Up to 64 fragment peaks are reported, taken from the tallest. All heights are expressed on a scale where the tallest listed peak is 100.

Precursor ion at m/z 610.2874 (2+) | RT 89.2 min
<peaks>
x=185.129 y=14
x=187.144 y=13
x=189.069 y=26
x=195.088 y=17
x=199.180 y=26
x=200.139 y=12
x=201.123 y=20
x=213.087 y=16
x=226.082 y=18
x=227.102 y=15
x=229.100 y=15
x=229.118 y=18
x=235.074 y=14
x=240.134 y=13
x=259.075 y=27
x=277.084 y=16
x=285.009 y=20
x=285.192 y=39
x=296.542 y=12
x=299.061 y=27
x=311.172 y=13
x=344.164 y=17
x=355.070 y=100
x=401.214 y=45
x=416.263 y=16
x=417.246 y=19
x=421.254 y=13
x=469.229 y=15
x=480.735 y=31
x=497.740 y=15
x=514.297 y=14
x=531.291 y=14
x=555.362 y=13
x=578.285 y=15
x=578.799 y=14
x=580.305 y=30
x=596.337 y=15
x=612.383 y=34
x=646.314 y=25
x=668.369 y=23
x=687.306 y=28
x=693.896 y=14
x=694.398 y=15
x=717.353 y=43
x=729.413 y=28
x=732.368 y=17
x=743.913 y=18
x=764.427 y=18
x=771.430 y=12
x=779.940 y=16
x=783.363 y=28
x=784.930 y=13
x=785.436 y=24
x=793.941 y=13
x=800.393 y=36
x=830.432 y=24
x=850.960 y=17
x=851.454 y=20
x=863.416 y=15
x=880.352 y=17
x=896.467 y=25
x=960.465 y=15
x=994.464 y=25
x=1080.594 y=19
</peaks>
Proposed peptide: GMAPMAM[+15.9949]PELR (prob. 0.90)
Modified residues: oxidation on M7
Cleavages seen: 6 of 10
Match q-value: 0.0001
Species: Chlorobaculum tepidum
Observed mass: 1218.560 Da
Order not shown by the fragments: G1-M2, A6-M7, E9-R11
Interpreted peaks: b2 at 189.069, y3 at 417.246, y8^2 at 480.735, y4 at 514.297, precursor-CH4SO^2 at 578.285, y6-CH4SO at 668.369, y6 at 732.368, y7 at 863.416, y8-CH4SO at 896.467, y8 at 960.465
Probable co-eluting peptide: EM[+15.9949]ILADDIAGR/2 at m/z 610.30, with b2 at 277.084, y4 at 416.263, y5 at 531.291, y6 at 646.314, y7 at 717.353, y8 at 830.432

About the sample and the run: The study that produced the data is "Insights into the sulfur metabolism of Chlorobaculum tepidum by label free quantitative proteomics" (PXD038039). Organism of origin: Chlorobaculum tepidum TLS. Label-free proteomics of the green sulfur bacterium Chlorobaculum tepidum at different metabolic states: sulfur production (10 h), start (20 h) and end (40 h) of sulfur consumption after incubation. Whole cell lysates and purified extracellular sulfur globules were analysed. The peptides come from proteins digested with trypsin. Ion dissociation was performed by HCD.